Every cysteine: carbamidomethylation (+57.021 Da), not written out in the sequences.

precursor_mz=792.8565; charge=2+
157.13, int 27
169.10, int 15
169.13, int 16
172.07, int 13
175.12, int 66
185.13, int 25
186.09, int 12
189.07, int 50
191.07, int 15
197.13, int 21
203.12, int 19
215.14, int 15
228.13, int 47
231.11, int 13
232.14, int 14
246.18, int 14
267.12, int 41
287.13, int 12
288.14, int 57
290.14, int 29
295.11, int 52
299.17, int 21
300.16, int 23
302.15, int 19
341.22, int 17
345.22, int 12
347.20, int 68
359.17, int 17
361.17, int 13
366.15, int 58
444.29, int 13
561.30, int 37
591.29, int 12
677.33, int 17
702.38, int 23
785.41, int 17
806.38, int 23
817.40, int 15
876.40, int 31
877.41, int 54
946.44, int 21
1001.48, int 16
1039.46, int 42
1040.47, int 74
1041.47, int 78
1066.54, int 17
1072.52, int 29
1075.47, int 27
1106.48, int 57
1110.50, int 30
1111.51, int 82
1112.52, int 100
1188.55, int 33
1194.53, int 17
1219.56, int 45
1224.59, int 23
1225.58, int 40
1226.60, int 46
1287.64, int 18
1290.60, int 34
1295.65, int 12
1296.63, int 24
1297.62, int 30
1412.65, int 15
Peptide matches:
1. M[+15.9949]FALCEDEEVIGR (prob. 99%)
Monoisotopic mass: 1583.6960 Da
Backbone bonds with an ion: 10 of 12
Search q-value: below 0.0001
Protein: Aminoglycoside phosphotransferase (Rmet_0972, Q1LPR8)
Protein positions: 102-114
Measured neutral mass: 1583.698 Da
Order taken from the database: M1-F2
Annotation: 175.12 y1, 366.15 b3, 1106.48 y9, 295.11 b2, 1219.56 y10, 267.12 a2, 1290.60 y11, 702.38 y6, 946.44 y8, 302.15 b3-CH4SO, 817.40 y7, 232.14 y2, 444.29 y4, 231.11 b2-CH4SO, 345.22 y3

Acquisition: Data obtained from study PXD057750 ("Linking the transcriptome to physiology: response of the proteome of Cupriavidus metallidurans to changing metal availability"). Material from Cupriavidus metallidurans CH34 was analysed. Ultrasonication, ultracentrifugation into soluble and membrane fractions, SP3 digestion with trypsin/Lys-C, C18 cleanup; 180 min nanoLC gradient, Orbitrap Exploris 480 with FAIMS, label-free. The sample: medium: Tris-buffered mineral salt medium with sodium gluconate. Proteolysis was carried out with trypsin. Instrument = Orbitrap Exploris 480; fragmentation = HCD.